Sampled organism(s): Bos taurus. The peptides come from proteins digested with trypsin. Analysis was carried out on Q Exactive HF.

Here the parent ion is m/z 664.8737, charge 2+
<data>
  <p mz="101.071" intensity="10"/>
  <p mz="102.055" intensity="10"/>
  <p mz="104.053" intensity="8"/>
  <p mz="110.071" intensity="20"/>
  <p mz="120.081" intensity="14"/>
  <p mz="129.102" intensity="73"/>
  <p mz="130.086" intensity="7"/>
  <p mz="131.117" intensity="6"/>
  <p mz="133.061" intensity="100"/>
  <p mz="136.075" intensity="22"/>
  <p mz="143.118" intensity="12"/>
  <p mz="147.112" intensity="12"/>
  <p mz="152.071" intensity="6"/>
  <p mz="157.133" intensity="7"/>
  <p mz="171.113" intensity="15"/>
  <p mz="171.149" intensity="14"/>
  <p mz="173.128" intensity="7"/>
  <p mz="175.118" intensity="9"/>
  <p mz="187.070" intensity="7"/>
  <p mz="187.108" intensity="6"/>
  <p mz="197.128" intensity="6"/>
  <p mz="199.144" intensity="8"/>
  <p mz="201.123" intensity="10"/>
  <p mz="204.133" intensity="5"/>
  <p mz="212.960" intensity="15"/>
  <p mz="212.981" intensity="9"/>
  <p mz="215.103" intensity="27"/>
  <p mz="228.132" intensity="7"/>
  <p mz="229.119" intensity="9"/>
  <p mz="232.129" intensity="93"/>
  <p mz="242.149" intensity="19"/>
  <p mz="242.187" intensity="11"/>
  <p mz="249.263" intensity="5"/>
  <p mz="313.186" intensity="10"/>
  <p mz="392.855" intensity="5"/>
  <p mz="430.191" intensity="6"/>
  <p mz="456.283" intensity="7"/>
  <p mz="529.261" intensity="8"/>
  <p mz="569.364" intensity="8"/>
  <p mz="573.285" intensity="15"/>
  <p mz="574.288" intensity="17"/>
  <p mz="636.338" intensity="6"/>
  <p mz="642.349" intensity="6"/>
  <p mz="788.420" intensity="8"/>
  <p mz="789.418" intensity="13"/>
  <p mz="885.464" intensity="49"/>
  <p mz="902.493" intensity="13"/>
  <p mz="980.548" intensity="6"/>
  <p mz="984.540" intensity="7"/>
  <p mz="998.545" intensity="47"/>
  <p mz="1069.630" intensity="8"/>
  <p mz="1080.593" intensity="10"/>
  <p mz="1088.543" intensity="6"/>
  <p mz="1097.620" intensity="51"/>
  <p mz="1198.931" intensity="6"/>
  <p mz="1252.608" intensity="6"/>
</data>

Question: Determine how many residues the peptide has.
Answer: 12 amino acid residues.

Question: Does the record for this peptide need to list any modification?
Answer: The answer is no.

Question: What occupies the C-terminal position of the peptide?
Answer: N (asparagine).

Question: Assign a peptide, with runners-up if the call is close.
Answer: KLDVLSNDLVVN, probability 99%

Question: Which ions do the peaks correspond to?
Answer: y1+ = 133.06, internal VV-CO = 171.15, internal LS-CO = 173.13, internal VV = 199.14, internal LS = 201.12, y2-NH3+ = 215.10, internal LD = 229.12, y2+ = 232.13, b2+ = 242.19, y3-H2O+ = 313.19, internal LSND = 430.19, b4+ = 456.28, b5+ = 569.36, b8+ = 885.46, b9-H2O+ = 980.55, b9+ = 998.55, a10+ = 1069.63, b10-NH3+ = 1080.59, b10+ = 1097.62

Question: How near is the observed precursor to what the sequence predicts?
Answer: Error in ppm: -1.4 (calculated m/z 664.8746).

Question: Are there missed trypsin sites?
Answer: Missed sites: 1, after K1.